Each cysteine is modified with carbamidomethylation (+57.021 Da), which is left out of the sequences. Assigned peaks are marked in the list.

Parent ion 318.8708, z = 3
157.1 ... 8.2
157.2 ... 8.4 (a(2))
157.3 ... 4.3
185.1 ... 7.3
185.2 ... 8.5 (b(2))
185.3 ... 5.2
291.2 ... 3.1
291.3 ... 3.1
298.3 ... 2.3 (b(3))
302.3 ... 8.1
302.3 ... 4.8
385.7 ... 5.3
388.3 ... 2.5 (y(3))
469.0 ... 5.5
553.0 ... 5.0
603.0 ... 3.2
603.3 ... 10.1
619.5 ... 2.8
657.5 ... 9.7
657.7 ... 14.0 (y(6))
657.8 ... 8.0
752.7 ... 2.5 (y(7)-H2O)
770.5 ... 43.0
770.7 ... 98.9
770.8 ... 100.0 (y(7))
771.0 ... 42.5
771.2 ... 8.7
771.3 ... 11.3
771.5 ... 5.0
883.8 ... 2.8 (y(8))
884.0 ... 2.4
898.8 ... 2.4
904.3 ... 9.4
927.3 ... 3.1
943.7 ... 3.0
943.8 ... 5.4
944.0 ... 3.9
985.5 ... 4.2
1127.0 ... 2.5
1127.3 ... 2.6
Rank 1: AIIPGDLKK (confidence 0.25)

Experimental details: Organisms in this study: Mycoplasmoides genitalium G37 and Mycoplasma mycoides subsp. capri str. GM12. Sample details: strain: JCVI-Syn3A; material: membrane-enriched cell fraction; genotype: synthetic minimal genome; medium: SP4 medium with 3 mg/mL maltose; time: stationary phase; extract: trypsin/Lys-C digest, C18 cleanup. Proteolysis: trypsin. Spectra were acquired on LTQ Orbitrap Velos Pro. Fragment m/z values are accurate only to about 0.5.